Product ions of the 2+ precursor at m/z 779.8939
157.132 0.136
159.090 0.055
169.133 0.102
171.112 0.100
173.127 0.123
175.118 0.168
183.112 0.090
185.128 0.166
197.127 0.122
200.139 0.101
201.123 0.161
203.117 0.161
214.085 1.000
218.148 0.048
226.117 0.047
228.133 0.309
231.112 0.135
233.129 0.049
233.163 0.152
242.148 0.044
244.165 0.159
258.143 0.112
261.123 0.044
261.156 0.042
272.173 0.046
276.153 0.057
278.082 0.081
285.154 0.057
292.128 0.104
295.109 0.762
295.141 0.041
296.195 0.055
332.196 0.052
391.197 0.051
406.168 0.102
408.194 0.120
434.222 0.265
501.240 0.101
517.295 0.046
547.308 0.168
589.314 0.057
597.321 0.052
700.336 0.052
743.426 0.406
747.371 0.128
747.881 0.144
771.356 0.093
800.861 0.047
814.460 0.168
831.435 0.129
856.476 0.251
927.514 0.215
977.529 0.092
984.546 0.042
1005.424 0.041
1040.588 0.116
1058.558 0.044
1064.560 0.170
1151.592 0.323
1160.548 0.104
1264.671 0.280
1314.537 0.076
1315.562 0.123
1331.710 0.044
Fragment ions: 276.15 y2 +EK | 434.22 y4 +SA | 547.31 y5 +I | 743.43 y7 +PV | 814.46 y8 +A | 977.53 y9 +Y | 1064.56 y10 +S | 1151.59 y11 +S | 1264.67 y12 +L | 295.11 b2 +FM[Oxidation] | 408.19 b3 +L | 258.14 y2-H2O | 231.11 b2-CH4SO | 597.32 internal PVISAE
First choice: FM[Oxidation]LSSYAPVISAEK
Confidence: high, 99%
Chemical formula: C71H111N15O22S; Calculated monoisotopic mass: 1557.7749 Da; Error: -1.0 ppm; Cleavages seen: 9 of 13; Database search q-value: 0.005; Observed mass: 1557.773 Da; Termini: one end was not made by the enzyme

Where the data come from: Digestion enzyme: trypsin. Data acquired on Q Exactive.